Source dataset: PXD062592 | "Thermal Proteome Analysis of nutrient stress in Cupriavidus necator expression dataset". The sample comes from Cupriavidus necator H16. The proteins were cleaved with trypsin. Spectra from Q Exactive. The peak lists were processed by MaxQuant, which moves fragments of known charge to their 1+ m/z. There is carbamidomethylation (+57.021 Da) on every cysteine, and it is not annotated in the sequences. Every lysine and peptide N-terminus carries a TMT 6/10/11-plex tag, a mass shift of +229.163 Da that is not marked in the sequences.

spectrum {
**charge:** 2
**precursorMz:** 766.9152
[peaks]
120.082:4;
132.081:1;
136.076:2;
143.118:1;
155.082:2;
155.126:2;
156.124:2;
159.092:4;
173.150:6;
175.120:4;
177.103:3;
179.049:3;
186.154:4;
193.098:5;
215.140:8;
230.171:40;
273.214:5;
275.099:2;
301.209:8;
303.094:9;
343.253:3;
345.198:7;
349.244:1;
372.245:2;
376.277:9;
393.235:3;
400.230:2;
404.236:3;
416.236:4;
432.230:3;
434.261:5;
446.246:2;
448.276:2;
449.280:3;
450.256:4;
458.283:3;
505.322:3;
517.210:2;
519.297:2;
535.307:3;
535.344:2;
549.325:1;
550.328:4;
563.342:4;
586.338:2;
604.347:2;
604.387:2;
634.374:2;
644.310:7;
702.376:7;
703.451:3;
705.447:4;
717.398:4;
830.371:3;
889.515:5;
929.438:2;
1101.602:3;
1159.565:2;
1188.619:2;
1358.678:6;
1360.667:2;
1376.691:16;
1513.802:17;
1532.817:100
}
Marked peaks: 376.277 is y1; 505.322 is y2; 604.387 is y3; 703.451 is y4; 889.515 is y6; 1101.602 is y8; 1188.619 is y9; 345.198 is b1; 432.230 is b2; 644.310 is b4; 830.371 is b6; 929.438 is b7; 404.236 is a2; 1532.817 is p; 230.171 is cleaved tag
Peptide call: DSPDGEVVEK (0.90)
Chemical formula: C60[13C]8H111N13[15N]2O24
Theoretical neutral mass: 1531.8135 Da
Neutral mass: 1531.816 Da
Order not shown by the fragments: P3-D4, G5-E6